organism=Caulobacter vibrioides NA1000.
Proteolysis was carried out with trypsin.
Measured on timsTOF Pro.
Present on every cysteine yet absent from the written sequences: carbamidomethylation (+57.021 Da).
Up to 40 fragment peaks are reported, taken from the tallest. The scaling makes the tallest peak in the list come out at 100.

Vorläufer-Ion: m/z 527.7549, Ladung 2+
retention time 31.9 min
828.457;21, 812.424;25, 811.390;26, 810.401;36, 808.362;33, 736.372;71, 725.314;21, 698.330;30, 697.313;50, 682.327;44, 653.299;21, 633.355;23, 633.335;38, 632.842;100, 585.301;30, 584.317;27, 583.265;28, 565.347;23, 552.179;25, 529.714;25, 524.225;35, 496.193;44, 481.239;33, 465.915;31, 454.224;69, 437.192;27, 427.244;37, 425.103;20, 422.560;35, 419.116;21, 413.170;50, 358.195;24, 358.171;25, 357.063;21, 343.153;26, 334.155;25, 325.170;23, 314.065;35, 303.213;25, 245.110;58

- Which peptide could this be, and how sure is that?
  AGLDPENLPE (confidence 99%)

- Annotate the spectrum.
  245.110: y2, 358.195: y3, 454.224: b5, 583.265: b6, 697.313: b7, 698.330: y6, 810.401: b8

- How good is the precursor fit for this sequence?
  The calculated m/z is 527.7562, so the error is -2.5 ppm.

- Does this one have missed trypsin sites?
  It has none.

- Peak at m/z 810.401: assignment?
  The peak at m/z 810.401 comes from b8, that is, the first 8 residues (AGLDPENL), charge 1+.

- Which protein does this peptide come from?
  Nitropropane dioxygenase/trans-enoyl-CoA reductase family protein (CCNA_02457, A0A0H3CC55), residues 253 to 262.